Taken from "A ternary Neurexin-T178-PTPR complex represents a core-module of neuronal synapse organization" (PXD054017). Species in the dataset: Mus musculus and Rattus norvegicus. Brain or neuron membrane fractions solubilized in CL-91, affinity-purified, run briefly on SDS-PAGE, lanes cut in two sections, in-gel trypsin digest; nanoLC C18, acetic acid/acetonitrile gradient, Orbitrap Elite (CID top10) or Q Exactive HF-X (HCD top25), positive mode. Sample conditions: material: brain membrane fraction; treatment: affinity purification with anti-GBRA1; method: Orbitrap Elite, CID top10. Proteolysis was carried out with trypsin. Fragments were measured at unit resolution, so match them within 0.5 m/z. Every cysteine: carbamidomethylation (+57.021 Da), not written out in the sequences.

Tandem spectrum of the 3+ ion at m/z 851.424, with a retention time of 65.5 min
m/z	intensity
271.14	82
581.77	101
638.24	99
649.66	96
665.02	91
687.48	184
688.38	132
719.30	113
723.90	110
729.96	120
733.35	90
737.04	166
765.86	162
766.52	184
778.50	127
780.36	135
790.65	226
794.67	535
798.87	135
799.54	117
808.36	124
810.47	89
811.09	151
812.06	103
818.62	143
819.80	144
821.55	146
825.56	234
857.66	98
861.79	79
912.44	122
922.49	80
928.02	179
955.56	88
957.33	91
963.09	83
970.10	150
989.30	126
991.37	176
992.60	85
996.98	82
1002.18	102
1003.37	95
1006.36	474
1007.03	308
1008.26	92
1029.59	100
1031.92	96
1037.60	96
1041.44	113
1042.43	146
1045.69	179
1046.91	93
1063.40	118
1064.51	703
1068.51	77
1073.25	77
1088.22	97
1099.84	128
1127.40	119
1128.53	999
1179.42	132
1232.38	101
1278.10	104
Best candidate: (+27.99)-GGGVGADPAEALRPACPPDYTLALR
Probability: 0.25
Runners-up: none of these (confidence 0.75)
Measured neutral mass: 2551.250 Da
Peaks accounted for: 271.14: y2-NH3 or a4, 687.48: y12²⁺, 733.35: y20³⁺, 765.86: y13²⁺, 857.66: y15²⁺, 1006.36: y18²⁺, 1041.44: b21²⁺, 1045.69: y9, 1063.40: y19²⁺, 1179.42: b13